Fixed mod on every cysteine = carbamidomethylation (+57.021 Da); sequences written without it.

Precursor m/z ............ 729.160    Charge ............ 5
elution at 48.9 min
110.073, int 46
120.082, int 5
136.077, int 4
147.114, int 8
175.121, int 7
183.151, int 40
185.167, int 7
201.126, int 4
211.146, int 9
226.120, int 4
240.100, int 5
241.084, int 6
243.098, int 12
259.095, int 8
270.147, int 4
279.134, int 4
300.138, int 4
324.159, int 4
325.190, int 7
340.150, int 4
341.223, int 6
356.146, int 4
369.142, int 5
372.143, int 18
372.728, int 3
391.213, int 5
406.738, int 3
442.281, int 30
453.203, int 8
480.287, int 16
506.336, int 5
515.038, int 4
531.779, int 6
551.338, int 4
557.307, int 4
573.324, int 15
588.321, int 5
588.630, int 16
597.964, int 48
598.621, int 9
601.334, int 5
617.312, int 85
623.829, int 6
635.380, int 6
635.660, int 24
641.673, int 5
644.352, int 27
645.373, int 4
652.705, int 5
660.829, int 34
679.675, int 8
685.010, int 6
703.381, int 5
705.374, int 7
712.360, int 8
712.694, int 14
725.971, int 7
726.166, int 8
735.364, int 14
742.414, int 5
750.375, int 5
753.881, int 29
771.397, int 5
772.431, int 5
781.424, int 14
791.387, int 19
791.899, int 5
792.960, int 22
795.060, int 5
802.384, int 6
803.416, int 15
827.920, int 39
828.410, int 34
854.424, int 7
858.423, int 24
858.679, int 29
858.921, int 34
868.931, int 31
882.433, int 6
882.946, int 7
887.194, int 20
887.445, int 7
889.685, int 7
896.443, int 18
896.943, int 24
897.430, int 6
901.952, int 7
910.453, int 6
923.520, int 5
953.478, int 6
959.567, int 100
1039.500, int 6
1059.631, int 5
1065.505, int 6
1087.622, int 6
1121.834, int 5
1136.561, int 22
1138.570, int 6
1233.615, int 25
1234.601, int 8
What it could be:
  PINLSHREDLAYMN(deam)HIMVSVSPPEEHAMPIGR, probable, 95%
Formula: C158H249N45O48S3 | Explained intensity: 46% | Backbone bonds with an ion: 21 of 31 | Protein match: Transcription factor ETV6 (ETV6, P41212) | Location: 303-334 | Taxon: Homo sapiens
Assignments:
- 110.07: imm. H
- 136.08: imm. Y
- 175.12: y1
- 183.15: a2
- 201.13: int. LS
- 211.15: b2
- 241.08: int. EE-H2O
- 259.10: int. EE
- 300.14: int. AMP
- 324.16: int. PPE
- 325.19: b3
- 340.15: int. HAM
- 341.22: int. INL
- 356.15: int. PEE
- 391.21: y7 2+
- 442.28: y4
- 453.20: int. PPEE
- 531.78: b9 2+
- 573.32: y5
- 588.32: b10 2+
- 617.31: y11 2+
- 623.83: b11 2+
- 644.35: y6
- 660.83: y12 2+
- 679.68: b17 3+
- 705.37: b12 2+
- 712.69: b18 3+
- 753.88: y14 2+
- 781.42: y7
- 803.42: y15 2+
- 828.41: b14 2+
- 868.93: y16 2+
- 896.94: b15 2+
- 910.45: y8
- 953.48: b16 2+
- 1039.50: y9
- 1136.56: y10
- 1233.62: y11

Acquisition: The sample comes from Homo sapiens. The enzyme used for digestion was trypsin. Which fragmentation method? HCD.